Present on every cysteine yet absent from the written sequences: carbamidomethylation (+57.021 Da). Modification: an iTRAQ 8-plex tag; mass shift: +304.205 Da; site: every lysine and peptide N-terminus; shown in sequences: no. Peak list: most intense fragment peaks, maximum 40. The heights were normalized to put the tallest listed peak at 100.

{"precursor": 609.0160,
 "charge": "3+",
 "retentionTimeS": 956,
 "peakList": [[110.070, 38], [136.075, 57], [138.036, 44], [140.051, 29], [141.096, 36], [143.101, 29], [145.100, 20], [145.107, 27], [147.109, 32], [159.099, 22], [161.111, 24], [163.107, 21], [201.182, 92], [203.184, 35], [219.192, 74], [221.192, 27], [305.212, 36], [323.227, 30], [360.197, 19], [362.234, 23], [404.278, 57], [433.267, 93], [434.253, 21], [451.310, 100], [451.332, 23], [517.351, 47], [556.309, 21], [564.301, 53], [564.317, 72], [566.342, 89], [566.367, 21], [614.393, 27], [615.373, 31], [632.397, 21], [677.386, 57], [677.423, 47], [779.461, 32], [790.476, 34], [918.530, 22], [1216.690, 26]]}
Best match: QMILQQNVDK
ID confidence: firm, 99%
Mods: only the fixed ones
Monoisotopic mass: 1824.0389 Da
Intensity explained: 33%
Bonds covered: 8 of 9
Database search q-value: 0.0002
Precursor neutral mass: 1824.026 Da
Order taken from the database: N7-V8
Annotation: intact tag 305.212; b_1 433.267; y_1 451.310; b_2 564.317; y_2 566.342; b_3 677.386; y_4 779.461; b_4 790.476; b_5 918.530

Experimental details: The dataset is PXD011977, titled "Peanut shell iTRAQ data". Sample source (organism): Arachis hypogaea. Conditions of this sample: run type: fraction series; material: shell; extract: high-pH reversed-phase peptide fraction; itraq channels: mixed treatment conditions. The protease here was trypsin. Spectra were acquired on TripleTOF 5600.